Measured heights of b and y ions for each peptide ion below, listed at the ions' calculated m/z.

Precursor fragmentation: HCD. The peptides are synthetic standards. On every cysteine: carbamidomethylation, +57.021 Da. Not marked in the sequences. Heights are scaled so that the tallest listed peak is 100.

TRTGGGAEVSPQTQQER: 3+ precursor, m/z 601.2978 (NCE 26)
175.119 3 y1
301.156 2 b7²⁺
304.162 3 y2
365.678 12 b8²⁺
395.196 2 y6²⁺
415.212 14 b9²⁺
432.220 4 y3
443.723 85 y7²⁺
458.728 23 b10²⁺
487.239 24 y8²⁺
507.254 2 b11²⁺
536.773 2 y9²⁺
560.279 6 y4
571.283 3 b12²⁺
601.294 100 y10²⁺
601.305 100 b7
661.326 15 y5
730.348 42 b8
789.385 7 y6
829.416 23 b9
886.438 58 y7
916.448 36 b10
973.470 17 y8

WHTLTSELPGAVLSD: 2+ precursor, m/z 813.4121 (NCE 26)
134.045 1 y1
221.077 32 y2
324.146 9 b2
334.161 26 y3
425.193 2 b3
433.229 7 y4
484.745 4 b8²⁺
504.266 2 y5
538.277 4 b4
561.288 2 y6
561.783 13 b10²⁺
597.301 59 b11²⁺
639.325 5 b5
646.835 66 b12²⁺
658.341 78 y7
703.377 17 b13²⁺
726.357 2 b6
746.893 11 b14²⁺
771.425 8 y8
855.400 20 b7
968.484 100 b8
1065.536 3 b9
1122.558 5 b10
1193.595 48 b11
1292.663 68 b12
1405.747 11 b13

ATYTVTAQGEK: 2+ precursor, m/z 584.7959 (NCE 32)
147.113 15 y1
173.092 34 b2
276.155 2 y2
333.177 20 y3
336.155 4 b3
366.698 1 y7²⁺
417.222 2 y8²⁺
437.203 12 b4
461.235 14 y4
498.753 8 y9²⁺
532.273 30 y5
536.271 5 b5
549.277 1 y10²⁺
633.320 100 y6
732.389 79 y7
833.436 88 y8
996.500 49 y9

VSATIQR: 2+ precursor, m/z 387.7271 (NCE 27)
175.119 8 y1
187.108 20 b2
258.145 1 b3
259.158 2 y4²⁺
294.677 1 y5²⁺
303.178 7 y2
416.262 11 y3
517.309 30 y4
588.346 76 y5
675.378 100 y6

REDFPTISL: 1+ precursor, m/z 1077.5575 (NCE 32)
286.151 8 b2
401.178 100 b3
530.318 4 y5
548.246 23 b4
746.347 3 b6
859.431 4 b7
946.463 8 b8

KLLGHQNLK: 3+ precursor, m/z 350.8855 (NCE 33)
147.113 89 y1
242.186 8 b2
260.197 26 y2
275.179 18 b5²⁺
320.182 62 y5²⁺
339.208 9 b6²⁺
348.693 63 y6²⁺
374.240 26 y3
396.230 10 b7²⁺
405.235 47 y7²⁺
412.292 6 b4
461.777 13 y8²⁺
502.298 42 y4
639.357 23 y5
696.379 100 y6
809.463 23 y7

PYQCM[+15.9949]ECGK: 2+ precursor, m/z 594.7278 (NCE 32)
147.113 24 y1
204.134 31 y2
261.123 82 b2
364.165 40 y3
389.182 43 b3
464.670 19 y7²⁺
493.208 32 y4
546.201 25 y8²⁺
640.243 20 y5
800.274 87 y6
928.332 100 y7
1091.396 75 y8

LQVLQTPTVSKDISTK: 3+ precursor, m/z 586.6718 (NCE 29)
147.113 5 y1
242.150 100 b2
248.160 4 y2
335.193 6 y3
341.218 31 b3
389.719 1 y7²⁺
439.253 1 y8²⁺
448.277 9 y4
454.302 2 b4
489.777 2 y9²⁺
538.303 28 y10²⁺
563.304 4 y5
582.361 1 b5
588.827 31 y11²⁺
652.856 22 y12²⁺
683.409 1 b6
691.398 4 y6
709.398 47 y13²⁺
758.933 86 y14²⁺
778.430 11 y7
822.962 6 y15²⁺
877.499 4 y8
978.547 3 y9
1075.599 42 y10
1176.647 14 y11
1304.706 3 y12
1417.790 1 y13

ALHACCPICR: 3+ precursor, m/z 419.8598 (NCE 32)
175.119 28 y1
185.128 1 b2
273.147 13 y4²⁺
277.131 4 b5²⁺
322.187 27 b3
335.150 41 y2
357.147 2 b6²⁺
393.224 20 b4
405.673 1 b7²⁺
448.234 36 y3
537.226 2 y8²⁺
545.286 100 y4
553.255 19 b5
705.317 3 y5
713.286 8 b6
865.348 1 y6
936.385 1 y7

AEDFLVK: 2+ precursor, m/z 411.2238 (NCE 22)
147.113 9 y1
201.087 39 b2
246.181 9 y2
253.670 1 y4²⁺
311.184 1 y5²⁺
316.114 5 b3
359.265 4 y3
375.705 1 y6²⁺
463.182 2 b4
506.334 10 y4
576.266 3 b5
621.361 100 y5
675.335 1 b6
750.403 28 y6

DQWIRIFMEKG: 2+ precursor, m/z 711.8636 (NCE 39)
204.134 100 y2
244.093 98 b2
430.172 27 b3
543.256 13 b4
699.357 54 b5
812.441 31 b6
880.471 16 y7
959.510 38 b7
993.555 16 y8
1090.550 25 b8
1179.634 28 y9
1219.593 20 b9

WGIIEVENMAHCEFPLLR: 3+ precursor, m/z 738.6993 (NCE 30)
175.119 26 y1
244.108 100 b2
288.203 6 y2
357.192 42 b3
498.340 45 y4
536.274 16 y8²⁺
637.313 7 y10²⁺
645.408 15 y5
694.334 37 y11²⁺
758.855 35 y12²⁺
774.451 16 y6
808.390 70 y13²⁺
872.911 95 y14²⁺
929.453 97 y15²⁺
934.482 45 y7
985.995 23 y16²⁺
1014.506 61 y17²⁺
1071.540 37 y8
1072.513 21 b9
1142.578 37 y9
1273.618 7 y10
1387.661 11 y11
1516.703 6 y12

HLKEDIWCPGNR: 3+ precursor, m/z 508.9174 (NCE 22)
175.119 1 y1
222.122 15 y4²⁺
251.150 4 b2
289.162 1 y2
302.137 12 y5²⁺
312.161 5 b5²⁺
346.183 3 y3
368.703 10 b6²⁺
379.245 1 b3
395.177 12 y6²⁺
443.236 100 y4
451.719 2 y7²⁺
461.743 24 b7²⁺
541.758 46 b8²⁺
590.284 1 b9²⁺
603.267 38 y5
618.795 1 b10²⁺
623.315 5 b5
637.801 4 y10²⁺
675.817 1 b11²⁺
694.343 4 y11²⁺
736.399 11 b6
789.346 11 y6
902.430 1 y7
922.478 5 b7
1082.509 3 b8

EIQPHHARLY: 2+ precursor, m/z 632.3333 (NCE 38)
182.081 3 y1
243.134 6 b2
295.165 2 y2
330.185 7 y5²⁺
371.193 4 b3
398.714 24 y6²⁺
447.241 9 y7²⁺
451.266 8 y3
468.245 1 b4
485.254 3 b8²⁺
522.303 31 y4
605.304 1 b5
659.362 61 y5
796.421 26 y6
893.474 100 y7
1021.533 10 y8